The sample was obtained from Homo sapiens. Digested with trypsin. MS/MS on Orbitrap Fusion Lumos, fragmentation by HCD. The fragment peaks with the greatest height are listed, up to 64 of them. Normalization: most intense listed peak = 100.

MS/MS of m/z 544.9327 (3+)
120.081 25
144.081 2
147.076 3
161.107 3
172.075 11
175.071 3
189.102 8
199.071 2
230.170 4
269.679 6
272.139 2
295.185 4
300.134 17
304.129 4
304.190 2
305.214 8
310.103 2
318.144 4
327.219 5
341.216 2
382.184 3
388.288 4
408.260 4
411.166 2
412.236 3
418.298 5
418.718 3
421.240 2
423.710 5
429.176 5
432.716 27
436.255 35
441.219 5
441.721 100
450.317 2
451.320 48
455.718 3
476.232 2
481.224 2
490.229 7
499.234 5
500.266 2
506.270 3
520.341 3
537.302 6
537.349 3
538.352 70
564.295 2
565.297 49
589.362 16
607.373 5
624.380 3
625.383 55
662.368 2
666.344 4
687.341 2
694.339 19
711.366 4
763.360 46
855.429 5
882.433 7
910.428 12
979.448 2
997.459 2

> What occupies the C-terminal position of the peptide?
Lysine, K.

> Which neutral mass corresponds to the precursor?
Using (m/z − 1.00728) × 3, the mass is 1631.776 Da.

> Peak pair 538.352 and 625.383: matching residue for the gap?
The step is 87.031; serine (S) has residue mass 87.032 and matches it.

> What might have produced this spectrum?
1. [TMTpro]-MEES[Phospho]FSSK[TMTpro] (99%)

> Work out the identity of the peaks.
120.081 [immonium F], 147.076 [internal SS-CO], 175.071 [internal SS], 269.679 [y2++], 304.190 [y3-H2O++], 305.214 [whole tag], 408.260 [a1], 421.240 [y5-H3PO4++], 436.255 [b1], 451.320 [y1], 520.341 [y2-H2O], 537.302 [a2], 538.352 [y2], 565.297 [b2], 607.373 [y3-H2O], 625.383 [y3], 666.344 [a3], 694.339 [b3], 763.360 [b4-H3PO4], 910.428 [b5-H3PO4], 997.459 [b6-H3PO4]

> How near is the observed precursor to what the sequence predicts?
Using the theoretical m/z of 544.9327, one obtains an error of 0.0 ppm.

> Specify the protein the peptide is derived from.
Lamina-associated polypeptide 2, isoforms beta/gamma (TMPO, P42167), residues 382 to 389.